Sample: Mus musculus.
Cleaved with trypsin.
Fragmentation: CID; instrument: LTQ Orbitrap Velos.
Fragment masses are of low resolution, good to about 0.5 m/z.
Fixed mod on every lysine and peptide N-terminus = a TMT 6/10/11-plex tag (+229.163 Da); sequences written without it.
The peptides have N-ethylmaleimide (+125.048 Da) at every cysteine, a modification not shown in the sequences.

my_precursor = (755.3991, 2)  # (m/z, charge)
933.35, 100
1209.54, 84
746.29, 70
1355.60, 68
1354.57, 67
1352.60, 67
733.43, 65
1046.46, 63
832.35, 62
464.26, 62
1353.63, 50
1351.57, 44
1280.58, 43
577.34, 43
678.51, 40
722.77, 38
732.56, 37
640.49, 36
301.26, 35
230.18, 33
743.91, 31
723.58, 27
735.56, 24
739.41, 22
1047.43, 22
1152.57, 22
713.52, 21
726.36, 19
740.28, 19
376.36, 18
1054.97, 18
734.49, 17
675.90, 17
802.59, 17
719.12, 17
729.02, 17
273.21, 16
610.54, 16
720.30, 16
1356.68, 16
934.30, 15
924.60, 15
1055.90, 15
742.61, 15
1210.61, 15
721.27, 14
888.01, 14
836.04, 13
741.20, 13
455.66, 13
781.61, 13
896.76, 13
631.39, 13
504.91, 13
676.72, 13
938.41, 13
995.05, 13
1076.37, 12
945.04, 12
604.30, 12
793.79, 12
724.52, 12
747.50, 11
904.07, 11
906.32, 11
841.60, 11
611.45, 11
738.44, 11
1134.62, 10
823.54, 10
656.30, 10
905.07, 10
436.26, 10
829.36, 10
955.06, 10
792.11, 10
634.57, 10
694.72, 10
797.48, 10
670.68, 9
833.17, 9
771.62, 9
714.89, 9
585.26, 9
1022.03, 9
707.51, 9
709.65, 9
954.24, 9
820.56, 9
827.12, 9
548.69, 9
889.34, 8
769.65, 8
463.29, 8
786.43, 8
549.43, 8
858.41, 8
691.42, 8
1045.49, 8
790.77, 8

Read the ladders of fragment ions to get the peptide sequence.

In neutral form, the 2+ precursor at m/z 755.3991 has a mass of 1508.784 Da.

y ladder (C-terminus first), start = water + proton (19.018):
y1 376.36: +357.34 = K(+229.16)
y2 604.30: +227.94 = C(+125.05)
y3 832.35: +228.05 = C(+125.05)
y4 933.35: +101.00 = T
y5 1046.46: +113.11 = L/I
y6 1209.54: +163.08 = Y
What is left from the last y ion to MH+: 300.25 = A with the terminal +229.16

In the b series, reading runs from the N-terminus and begins at a proton (1.007):
b1 301.26: +300.25 = A with the terminal +229.16
b2 464.26: +163.00 = Y
b3 577.34: +113.08 = L/I
b4 678.51: +101.17 = T
b6 1134.62: +456.11 = tentatively C(+125.05) + C(+125.05), or K(+229.16) + V, order unknown
Difference between MH+ less water and the last b ion: 357.16 = K(+229.16)

It matches AYLTCCK, which is 1508.777 Da by calculation. The mass differences alone cannot distinguish L from I.

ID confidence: 99%
Peak labels: 273.21 a1, 301.26 b1, 376.36 y1, 436.26 a2, 464.26 b2, 549.43 a3, 577.34 b3, 604.30 y2, 678.51 b4, 746.29 prec-H2O(2+), 832.35 y3, 833.17 y3 13C, 933.35 y4, 934.30 y4 13C, 1046.46 y5, 1047.43 y5 13C, 1134.62 b6, 1209.54 y6, 1210.61 y6 13C